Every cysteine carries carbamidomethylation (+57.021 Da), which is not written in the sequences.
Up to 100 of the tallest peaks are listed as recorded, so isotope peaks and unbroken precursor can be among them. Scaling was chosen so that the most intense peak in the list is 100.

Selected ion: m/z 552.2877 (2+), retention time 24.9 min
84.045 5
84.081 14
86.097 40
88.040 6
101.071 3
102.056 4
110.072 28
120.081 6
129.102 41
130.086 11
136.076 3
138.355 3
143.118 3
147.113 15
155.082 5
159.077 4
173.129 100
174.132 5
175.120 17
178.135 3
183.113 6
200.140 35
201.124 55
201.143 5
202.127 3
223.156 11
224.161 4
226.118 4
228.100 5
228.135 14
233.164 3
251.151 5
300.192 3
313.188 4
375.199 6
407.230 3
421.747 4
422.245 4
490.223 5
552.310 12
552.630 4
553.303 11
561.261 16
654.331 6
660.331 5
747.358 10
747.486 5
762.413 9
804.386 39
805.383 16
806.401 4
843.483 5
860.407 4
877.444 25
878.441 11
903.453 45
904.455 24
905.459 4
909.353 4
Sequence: TVVGSVADAER (prob. 99%)
PTMs: none; Molecular formula: C45H78N14O18; Mass error: -0.9 ppm; Matched intensity: 50%; From protein: Oxidoreductase (FRAAL4040, Q0RII6); Location: 51-61; Species: Frankia alni; Neutral mass: 1102.561 Da; Residues the ladder does not order: T1-V2, A9-E10
Explained peaks: 173.129 is a2; 201.124 is b2; 903.453 is y9; 804.386 is y8; 904.455 is y9 13C; 175.120 is y1; 561.261 is y5; 805.383 is y8 13C; 747.358 is y7; 183.113 is b2-H2O; 375.199 is y3; 88.040 is imm(D); 660.331 is y6; 84.045 is imm(E-H2O); 174.132 is a2 13C; 490.223 is y4; 102.056 is imm(E); 905.459 is y9 13C2; 300.192 is b3; 202.127 is b2 13C

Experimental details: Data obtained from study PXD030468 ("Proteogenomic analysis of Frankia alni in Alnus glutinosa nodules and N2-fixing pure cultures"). Sample source (organism): Frankia alni. Proteins were proteolysed with trypsin. Spectrometer: Q Exactive HF.